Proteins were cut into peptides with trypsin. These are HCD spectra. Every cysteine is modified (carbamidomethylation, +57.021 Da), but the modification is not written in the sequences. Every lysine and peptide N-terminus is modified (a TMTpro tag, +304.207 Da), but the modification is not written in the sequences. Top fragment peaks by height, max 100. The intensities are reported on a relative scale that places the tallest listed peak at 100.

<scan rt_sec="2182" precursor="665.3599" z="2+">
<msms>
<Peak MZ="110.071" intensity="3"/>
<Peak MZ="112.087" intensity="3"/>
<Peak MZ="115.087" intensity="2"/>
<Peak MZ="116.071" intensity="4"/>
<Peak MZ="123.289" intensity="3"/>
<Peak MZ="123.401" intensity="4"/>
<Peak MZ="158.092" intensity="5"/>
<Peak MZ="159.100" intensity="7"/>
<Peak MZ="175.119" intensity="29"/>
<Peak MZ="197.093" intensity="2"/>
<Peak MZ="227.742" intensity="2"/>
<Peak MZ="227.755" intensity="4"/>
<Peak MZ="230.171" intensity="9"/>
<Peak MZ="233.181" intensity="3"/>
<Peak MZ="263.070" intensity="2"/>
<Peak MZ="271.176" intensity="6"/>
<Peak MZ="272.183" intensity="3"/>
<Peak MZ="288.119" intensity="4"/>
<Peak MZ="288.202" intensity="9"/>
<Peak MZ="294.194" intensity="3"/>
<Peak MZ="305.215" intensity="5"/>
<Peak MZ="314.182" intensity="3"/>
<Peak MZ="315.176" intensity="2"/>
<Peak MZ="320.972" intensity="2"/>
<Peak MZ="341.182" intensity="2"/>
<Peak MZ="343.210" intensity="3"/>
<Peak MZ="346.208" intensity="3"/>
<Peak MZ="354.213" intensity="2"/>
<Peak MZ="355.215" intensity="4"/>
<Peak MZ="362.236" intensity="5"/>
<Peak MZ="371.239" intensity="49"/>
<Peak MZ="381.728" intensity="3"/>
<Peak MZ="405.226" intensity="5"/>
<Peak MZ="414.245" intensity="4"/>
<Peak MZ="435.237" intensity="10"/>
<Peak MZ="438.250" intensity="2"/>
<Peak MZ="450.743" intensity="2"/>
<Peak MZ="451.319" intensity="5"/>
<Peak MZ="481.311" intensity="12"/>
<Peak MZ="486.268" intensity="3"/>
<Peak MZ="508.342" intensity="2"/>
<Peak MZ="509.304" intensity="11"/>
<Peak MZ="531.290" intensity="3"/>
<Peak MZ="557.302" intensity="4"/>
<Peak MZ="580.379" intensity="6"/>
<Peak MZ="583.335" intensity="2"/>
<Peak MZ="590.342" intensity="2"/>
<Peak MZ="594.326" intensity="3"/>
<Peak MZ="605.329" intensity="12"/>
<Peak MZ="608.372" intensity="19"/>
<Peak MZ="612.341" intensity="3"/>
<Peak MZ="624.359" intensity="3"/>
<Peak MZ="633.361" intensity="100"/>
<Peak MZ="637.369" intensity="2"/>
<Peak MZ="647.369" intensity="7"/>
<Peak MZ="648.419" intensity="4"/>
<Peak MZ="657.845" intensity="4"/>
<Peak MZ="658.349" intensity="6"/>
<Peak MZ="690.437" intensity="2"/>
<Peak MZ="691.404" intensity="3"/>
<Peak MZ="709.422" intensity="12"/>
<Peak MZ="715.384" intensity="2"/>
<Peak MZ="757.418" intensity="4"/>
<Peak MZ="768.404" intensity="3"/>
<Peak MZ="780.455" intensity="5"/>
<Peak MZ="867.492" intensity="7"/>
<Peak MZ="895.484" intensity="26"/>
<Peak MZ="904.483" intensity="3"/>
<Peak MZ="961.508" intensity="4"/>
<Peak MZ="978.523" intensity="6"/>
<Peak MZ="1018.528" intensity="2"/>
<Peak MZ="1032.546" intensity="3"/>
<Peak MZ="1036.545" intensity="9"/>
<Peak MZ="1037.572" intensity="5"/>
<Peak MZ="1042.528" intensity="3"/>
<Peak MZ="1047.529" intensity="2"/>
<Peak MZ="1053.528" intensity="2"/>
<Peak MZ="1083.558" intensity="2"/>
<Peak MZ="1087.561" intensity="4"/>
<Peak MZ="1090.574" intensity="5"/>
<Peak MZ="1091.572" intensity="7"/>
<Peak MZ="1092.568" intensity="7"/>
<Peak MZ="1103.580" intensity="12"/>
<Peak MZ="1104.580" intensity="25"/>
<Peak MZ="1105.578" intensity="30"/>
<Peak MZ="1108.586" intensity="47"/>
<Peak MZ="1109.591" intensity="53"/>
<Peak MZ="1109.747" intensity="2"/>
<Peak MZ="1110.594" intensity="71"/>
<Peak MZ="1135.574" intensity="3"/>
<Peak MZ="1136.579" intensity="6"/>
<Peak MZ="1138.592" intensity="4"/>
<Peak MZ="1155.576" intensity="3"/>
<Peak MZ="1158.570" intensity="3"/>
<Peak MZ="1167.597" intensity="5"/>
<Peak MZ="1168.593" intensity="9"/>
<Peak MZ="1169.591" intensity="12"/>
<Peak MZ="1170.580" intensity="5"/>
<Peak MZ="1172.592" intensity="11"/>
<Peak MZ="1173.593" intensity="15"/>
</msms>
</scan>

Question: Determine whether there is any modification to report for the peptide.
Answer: Yes. What should be reported: oxidation on M7.

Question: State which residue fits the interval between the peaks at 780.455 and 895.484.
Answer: The gap is 115.029, which matches aspartate (D), residue mass 115.027.

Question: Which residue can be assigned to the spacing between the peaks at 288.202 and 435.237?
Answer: A residue mass of 147.035, that of methionine (M) with oxidation, matches the observed gap of 147.035.

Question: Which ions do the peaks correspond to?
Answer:
  175.119 y1 +R
  288.202 y2 +I
  435.237 y3 +M[+15.9949]
  362.236 b1 +G
  509.304 b2 +F
  608.372 b3 +V
  709.422 b4 +T
  780.455 b5 +A
  895.484 b6 +D
  1042.528 b7 +M[+15.9949]
  158.092 y1-NH3
  271.176 y2-NH3
  371.239 y3-CH4SO
  486.268 y4-CH4SO
  557.302 y5-CH4SO
  658.349 y6-CH4SO
  757.418 y7-CH4SO
  904.483 y8-CH4SO
  691.404 b4-H2O
  978.523 b7-CH4SO
  481.311 a2
  580.379 a3
  867.492 a6
  633.361 precursor-CH4SO^2
  112.087 imm(R-NH3)
  305.215 intact tag

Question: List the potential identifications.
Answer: GFVTADM[+15.9949]IR - very high

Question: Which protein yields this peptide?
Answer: NADH-cytochrome b5 reductase 1 (CYB5R1, Q9UHQ9), residues 255 to 263.

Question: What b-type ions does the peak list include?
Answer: b1, b2, b3, b4, b5, b6 and b7.

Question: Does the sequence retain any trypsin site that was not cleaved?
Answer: No missed cleavages.

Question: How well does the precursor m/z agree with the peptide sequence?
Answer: The expected m/z is 665.3614, making the error -2.3 ppm.